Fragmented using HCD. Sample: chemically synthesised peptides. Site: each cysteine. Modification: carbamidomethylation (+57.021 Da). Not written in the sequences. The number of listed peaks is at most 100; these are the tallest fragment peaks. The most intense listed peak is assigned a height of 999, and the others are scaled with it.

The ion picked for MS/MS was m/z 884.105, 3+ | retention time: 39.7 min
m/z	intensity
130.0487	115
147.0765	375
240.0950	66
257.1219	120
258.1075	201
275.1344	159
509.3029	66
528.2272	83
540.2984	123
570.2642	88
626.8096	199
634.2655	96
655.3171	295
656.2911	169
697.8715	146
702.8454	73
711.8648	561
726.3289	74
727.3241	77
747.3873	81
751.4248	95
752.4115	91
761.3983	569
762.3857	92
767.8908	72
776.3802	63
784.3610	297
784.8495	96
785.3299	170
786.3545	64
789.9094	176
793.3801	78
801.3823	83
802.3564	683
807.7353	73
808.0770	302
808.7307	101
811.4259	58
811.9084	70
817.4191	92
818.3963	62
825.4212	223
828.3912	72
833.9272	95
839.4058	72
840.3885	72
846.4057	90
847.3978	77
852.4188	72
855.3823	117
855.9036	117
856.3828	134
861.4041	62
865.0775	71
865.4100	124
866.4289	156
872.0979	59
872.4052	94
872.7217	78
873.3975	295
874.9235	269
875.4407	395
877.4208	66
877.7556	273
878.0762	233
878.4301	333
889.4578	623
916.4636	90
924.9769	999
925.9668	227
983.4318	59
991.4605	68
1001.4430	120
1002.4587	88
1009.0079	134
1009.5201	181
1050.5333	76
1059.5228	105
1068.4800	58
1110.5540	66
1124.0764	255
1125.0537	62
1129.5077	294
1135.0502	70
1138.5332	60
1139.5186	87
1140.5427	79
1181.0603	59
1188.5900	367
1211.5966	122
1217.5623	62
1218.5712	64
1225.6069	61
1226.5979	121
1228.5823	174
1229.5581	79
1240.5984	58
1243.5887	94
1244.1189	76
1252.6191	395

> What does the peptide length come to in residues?
Length: 26 residues.

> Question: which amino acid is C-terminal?
The residue is glutamine (Q).

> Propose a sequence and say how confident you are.
PEEGLEARGEALGLVGAQAPATEEQQ, probability 0.99

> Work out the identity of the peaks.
{"y(1)-NH3": 130.0487, "y(1)": 147.0765, "y(2)-H2O": 257.1219, "y(2)-NH3": 258.1075, "y(2)": 275.1344, "PATEE internal": 528.2272, "b(11)++": 570.2642, "b(12)++": 626.8096, "y(5)": 634.2655, "b(13)++": 655.3171, "PATEEQ internal": 656.2911, "b(14)++": 711.8648, "b(7)": 726.3289, "b(15)++": 761.3983, "y(7)-H2O": 784.3610, "y(7)-NH3": 785.3299, "b(16)++": 789.9094, "y(7)": 802.3564, "b(17)++": 825.4212, "y(8)-H2O": 855.3823, "y(8)-NH3": 856.3828, "b(8)-NH3": 865.4100, "y(8)": 873.3975, "p-NH3+++": 878.4301, "b(18)++": 889.4578, "b(19)-NH3++": 916.4636, "b(19)++": 924.9769, "y(9)-H2O": 983.4318, "y(9)": 1001.4430, "b(21)++": 1009.0079, "b(22)-H2O++": 1050.5333, "b(10)": 1068.4800, "y(22)-H2O++": 1110.5540, "b(23)++": 1124.0764, "y(11)": 1129.5077, "b(11)": 1139.5186, "b(24)++": 1188.5900, "y(12)": 1228.5823, "b(25)-H2O++": 1243.5887, "b(25)-NH3++": 1244.1189, "b(12)": 1252.6191}